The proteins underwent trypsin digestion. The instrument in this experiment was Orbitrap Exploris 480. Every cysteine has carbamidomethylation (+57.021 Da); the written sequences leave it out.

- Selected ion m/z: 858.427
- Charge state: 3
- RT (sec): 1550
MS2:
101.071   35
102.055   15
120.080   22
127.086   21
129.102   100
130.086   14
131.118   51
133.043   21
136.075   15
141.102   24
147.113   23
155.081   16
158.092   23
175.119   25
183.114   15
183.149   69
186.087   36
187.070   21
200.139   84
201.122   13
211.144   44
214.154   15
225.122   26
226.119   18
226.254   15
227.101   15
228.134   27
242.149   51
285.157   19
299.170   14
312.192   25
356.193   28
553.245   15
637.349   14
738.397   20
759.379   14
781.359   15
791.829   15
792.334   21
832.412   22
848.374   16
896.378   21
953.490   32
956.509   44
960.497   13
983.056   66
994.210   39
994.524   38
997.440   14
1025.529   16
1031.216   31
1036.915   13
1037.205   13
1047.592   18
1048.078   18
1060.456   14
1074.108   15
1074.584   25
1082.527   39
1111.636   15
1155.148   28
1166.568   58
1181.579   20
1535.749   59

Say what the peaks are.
{"1535.749": "y13", "1166.568": "y21²⁺", "242.149": "b2", "1082.527": "y9", "101.071": "Q immonium", "953.490": "y8", "225.122": "b2-NH3", "175.119": "y1", "158.092": "y1-NH3", "120.080": "F immonium", "738.397": "y6", "1181.579": "y10", "102.055": "E immonium", "214.154": "a2", "299.170": "b3", "637.349": "y5", "759.379": "y13-H2O²⁺", "960.497": "y17²⁺"}

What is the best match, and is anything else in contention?
LQGPEENAAKPEQVESQTLAMFR - secure